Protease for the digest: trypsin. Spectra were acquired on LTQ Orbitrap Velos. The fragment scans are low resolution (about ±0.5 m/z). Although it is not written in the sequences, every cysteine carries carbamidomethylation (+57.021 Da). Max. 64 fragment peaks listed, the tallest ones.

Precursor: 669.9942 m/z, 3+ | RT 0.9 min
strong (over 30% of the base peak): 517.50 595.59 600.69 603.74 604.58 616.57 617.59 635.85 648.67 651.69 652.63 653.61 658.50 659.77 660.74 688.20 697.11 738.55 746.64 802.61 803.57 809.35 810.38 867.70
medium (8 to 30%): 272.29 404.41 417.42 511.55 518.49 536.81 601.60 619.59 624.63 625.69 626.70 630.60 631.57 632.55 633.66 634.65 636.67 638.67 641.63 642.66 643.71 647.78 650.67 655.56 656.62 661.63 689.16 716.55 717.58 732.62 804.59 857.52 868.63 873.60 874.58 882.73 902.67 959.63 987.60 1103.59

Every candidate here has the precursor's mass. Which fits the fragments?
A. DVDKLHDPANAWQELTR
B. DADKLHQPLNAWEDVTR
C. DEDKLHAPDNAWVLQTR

C = DEDKLHAPDNAWVLQTR. Compare the matched b and y ions: 3 for A, 5 for B and 16 for C.

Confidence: near certain, 99%
Peak assignments: 404.41 (y3); 511.55 (b9^2); 517.50 (y4); 518.49 (y4 isotope); 600.69 (y10^2); 603.74 (b11^2); 616.57 (y5); 635.85 (y11^2); 697.11 (b12^2); 738.55 (b6); 746.64 (b13^2); 802.61 (y6); 803.57 (y6 isotope); 873.60 (y7); 882.73 (y15^2); 987.60 (y8)